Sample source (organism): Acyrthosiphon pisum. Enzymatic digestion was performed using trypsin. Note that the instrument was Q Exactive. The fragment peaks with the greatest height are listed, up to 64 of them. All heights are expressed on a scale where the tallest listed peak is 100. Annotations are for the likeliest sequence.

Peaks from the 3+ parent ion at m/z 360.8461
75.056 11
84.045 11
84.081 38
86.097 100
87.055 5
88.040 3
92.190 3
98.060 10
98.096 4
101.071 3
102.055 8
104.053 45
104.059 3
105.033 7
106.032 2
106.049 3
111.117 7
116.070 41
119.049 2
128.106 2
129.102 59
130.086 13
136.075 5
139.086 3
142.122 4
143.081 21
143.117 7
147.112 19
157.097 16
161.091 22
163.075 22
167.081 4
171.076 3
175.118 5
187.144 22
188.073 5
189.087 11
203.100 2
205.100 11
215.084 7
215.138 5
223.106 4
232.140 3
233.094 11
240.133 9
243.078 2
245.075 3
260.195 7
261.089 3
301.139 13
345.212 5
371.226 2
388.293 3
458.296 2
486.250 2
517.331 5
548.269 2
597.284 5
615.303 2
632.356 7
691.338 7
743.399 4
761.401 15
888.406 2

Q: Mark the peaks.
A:
y1 +K	147.112
y2 +I	260.195
y3 +K	388.293
y4 +E	517.331
y5 +D	632.356
y6 +E	761.401
b2 +ST	189.087
y1-H2O	129.102
y1-NH3	130.086
y6-H2O	743.399
b2-H2O	171.076
a2	161.091
int EKI	371.226
int DEKI	486.250
imm E-H2O	84.045
imm K-NH3	84.081
imm L/I	86.097
imm D	88.040
imm E	102.055
imm M	104.053

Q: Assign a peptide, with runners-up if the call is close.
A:
1. STMEDEKIK: 0.99

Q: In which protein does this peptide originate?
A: Heat shock 70 kDa protein cognate 4 (A0A8R2A5A3), residues 552 to 560; the same sequence is also encoded elsewhere (other genes: 2).

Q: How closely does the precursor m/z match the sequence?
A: Using the theoretical m/z of 360.8462, one obtains an error of -0.4 ppm.

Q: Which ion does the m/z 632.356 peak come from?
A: For m/z 632.356, the assignment is y5: the last 5 residues (DEKIK), charge 1+.

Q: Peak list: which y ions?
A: y1, y2, y3, y4, y5 and y6.